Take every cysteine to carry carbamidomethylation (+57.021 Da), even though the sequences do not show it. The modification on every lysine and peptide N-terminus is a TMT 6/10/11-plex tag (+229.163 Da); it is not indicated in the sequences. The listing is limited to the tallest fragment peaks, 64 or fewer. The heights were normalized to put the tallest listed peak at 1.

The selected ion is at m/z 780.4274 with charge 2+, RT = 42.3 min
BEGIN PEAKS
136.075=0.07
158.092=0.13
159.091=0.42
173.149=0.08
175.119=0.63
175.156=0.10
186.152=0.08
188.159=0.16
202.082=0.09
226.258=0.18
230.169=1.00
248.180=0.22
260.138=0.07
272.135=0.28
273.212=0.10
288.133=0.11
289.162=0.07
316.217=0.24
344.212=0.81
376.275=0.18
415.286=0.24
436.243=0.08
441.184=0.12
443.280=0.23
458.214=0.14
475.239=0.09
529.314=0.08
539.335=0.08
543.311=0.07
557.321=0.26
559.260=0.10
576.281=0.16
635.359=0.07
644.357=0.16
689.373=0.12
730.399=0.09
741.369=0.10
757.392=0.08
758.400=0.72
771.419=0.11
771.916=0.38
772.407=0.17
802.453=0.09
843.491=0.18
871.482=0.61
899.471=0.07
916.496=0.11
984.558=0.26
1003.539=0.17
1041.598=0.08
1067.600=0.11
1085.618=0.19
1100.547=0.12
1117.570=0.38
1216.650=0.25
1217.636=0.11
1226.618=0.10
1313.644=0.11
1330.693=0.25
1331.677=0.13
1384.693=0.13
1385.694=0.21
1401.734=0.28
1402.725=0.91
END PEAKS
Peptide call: NVNSNLITWNR
Confidence: 0.99
Mods: only the fixed ones | Chemical formula: C65[13C]4H111N20[15N]O20 | Explained intensity: 69% | Source protein: Pachytene checkpoint protein 2 homolog (TRIP13, Q15645) | Position in protein: 163-173 | Neutral mass: 1558.840 Da
Peak assignments:
* 230.169 = intact tag
* 344.212 = b1
* 758.400 = b5
* 175.119 = y1
* 871.482 = b6
* 159.091 = immonium W
* 1117.570 = y9
* 771.916 = p-17^2
* 272.135 = y2-17
* 984.558 = b7
* 557.321 = b3
* 1216.650 = y10
* 316.217 = a1
* 415.286 = a2
* 443.280 = b2
* 1085.618 = b8
* 843.491 = a6
* 1003.539 = y8
* 576.281 = y4
* 644.357 = b4
* 458.214 = y3-17
* 158.092 = y1-17
* 1100.547 = y9-17
* 689.373 = y5
* 1067.600 = b8-18
* 916.496 = y7
* 288.133 = int(TW)
* 771.419 = p-18^2
* 559.260 = y4-17
* 741.369 = b5-17
* 475.239 = y3
* 730.399 = a5
* 202.082 = int(NS)
* 802.453 = y6
* 289.162 = y2
* 260.138 = int(TW-28)
* 899.471 = y7-17

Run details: The biological material was derived from Homo sapiens. Recorded for this sample: strain: SaOS-2; material: osteosarcoma cells; tmt mix: MST4 overexpression and empty vector control, three replicates each. Protein digestion was performed with trypsin. Setup: Orbitrap Fusion, HCD.